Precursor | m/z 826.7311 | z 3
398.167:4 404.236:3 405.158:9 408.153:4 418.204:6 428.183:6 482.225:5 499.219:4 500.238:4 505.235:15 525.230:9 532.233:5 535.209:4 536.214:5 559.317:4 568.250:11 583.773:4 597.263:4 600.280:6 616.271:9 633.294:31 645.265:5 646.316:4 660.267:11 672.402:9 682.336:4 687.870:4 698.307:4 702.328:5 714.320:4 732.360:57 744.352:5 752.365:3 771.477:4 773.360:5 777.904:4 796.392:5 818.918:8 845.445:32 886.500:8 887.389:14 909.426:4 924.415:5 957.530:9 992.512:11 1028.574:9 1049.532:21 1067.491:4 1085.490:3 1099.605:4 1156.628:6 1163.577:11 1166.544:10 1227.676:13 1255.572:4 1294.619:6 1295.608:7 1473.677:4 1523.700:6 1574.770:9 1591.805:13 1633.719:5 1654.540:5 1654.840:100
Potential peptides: {"EIEGAC[Carbamidomethyl]INPTVMNGFIVQSNER": "possible, 50%", "EIEGAC[Carbamidomethyl]INPTVMNGFLVQSNER": "possible, 50%"}
The I/L forms fit the peaks equally well.
Observed mass: 2477.171 Da
Interpreted peaks for the first candidate:
418.204: y3+
505.235: y4+
633.294: y5+
732.360: y6+
845.445: y7+
992.512: y8+
1049.532: y9+
1163.577: y10+
1294.619: y11+
796.392: y14++
500.238: b5+
660.267: b6+
887.389: b8+
1085.490: b10+
1633.719: b15+
616.271: y5-NH3+
1574.770: y14-NH3+
482.225: b5-H2O+
1067.491: b10-H2O+
1166.544: b11-H2O+
600.280: int. PTVMNG

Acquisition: Peptides were generated by digestion with trypsin. The instrument used was timsTOF Pro.